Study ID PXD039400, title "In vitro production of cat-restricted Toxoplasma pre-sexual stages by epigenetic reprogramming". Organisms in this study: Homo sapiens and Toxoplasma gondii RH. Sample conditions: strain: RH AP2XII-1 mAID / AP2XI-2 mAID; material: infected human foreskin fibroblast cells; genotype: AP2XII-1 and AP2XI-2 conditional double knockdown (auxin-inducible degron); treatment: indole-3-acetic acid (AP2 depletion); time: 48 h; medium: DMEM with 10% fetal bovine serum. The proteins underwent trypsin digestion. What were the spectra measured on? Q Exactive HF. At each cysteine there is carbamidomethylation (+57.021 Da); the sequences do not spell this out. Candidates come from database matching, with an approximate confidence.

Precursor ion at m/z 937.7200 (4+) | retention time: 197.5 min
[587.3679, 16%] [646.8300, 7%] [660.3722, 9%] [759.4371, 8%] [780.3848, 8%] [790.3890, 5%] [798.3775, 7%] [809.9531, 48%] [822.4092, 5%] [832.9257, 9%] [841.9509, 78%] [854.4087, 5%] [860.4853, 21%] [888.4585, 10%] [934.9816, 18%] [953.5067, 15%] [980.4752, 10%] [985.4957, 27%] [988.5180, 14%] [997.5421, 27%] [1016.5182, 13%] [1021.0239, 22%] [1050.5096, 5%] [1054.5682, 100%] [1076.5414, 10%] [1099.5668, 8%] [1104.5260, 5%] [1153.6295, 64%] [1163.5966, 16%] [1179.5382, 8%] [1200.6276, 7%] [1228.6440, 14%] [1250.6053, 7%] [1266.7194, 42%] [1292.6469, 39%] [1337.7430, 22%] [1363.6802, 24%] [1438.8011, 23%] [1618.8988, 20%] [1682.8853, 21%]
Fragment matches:
- 660.3722: y6
- 759.4371: y7 +V
- 860.4853: y8 +T
- 997.5421: y9 +H
- 1054.5682: y10 +G
- 1153.6295: y11 +V
- 1266.7194: y12 +L
- 1337.7430: y13 +A
- 1438.8011: y14 +T
- 1682.8853: y16 +PM[+15.9949]
- 841.9509: y16²⁺
- 934.9816: y18²⁺ +GE
- 985.4957: y19²⁺ +T
- 1021.0239: y20²⁺ +A
- 587.3679: b5
- 1016.5182: b9
- 1163.5966: b10 +F
- 1292.6469: b11 +E
- 646.8300: b11²⁺
- 1363.6802: b12 +A
- 790.3890: b14²⁺ +TD
- 854.4087: b15²⁺ +Q
- 1618.8988: y16-CH4SO
- 809.9531: y16-CH4SO²⁺
- 953.5067: y19-CH4SO²⁺
- 1076.5414: y21-NH3²⁺
- 1228.6440: b11-CH4SO
Best match: IGLFRPGM[+15.9949]QFEATDQATGEPM[+15.9949]TALVGHTVLEATAR
ID confidence: confident
Modified residues: oxidation on M8 and oxidation on M21; Calculated monoisotopic mass: 3746.8396 Da; Precursor error: +3.0 ppm; Share of listed intensity explained: 88%; Cleavages seen: 19 of 34; From protein: Rhoptry protein 4 (ROP4, Q5Y808); Protein's organism: Toxoplasma gondii; Observed mass: 3746.851 Da; Order not fixed by the main ion series: I1-R5, P6-Q9, T13-D14, G18-E19, P20-M21, L30-R35